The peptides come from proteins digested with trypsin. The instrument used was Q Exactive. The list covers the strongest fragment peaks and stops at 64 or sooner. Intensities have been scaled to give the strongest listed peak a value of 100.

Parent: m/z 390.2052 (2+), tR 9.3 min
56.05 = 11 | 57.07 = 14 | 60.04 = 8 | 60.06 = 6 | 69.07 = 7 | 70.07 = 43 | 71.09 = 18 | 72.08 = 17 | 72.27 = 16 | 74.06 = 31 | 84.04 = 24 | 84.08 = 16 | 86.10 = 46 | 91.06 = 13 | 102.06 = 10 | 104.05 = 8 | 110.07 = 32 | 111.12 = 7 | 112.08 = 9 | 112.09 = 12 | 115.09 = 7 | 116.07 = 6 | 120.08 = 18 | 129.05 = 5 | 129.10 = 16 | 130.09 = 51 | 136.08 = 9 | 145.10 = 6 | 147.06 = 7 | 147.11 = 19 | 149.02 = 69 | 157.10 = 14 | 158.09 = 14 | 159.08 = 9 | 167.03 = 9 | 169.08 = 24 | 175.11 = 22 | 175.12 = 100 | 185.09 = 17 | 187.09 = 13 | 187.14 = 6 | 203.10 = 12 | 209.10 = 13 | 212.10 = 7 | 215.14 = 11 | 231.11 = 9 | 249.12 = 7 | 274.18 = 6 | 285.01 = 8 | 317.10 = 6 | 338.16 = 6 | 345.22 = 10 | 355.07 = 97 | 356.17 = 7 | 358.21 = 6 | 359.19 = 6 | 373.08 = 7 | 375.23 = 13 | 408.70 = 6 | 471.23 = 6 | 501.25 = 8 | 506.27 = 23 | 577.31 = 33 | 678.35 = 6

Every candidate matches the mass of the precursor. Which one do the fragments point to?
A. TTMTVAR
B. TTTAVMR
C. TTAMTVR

Option: C; peptide: TTAMTVR.

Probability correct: 99%
Peak annotations: {"y1": 175.12, "y2": 274.18, "y3": 375.23, "y4": 506.27, "y5": 577.31, "y6": 678.35, "b2": 203.10, "y1-NH3": 158.09, "y3-NH3": 358.21, "b2-H2O": 185.09, "a1": 74.06, "a2": 175.11, "Imm-V": 72.08, "Imm-M": 104.05, "Imm-R-NH3": 112.09}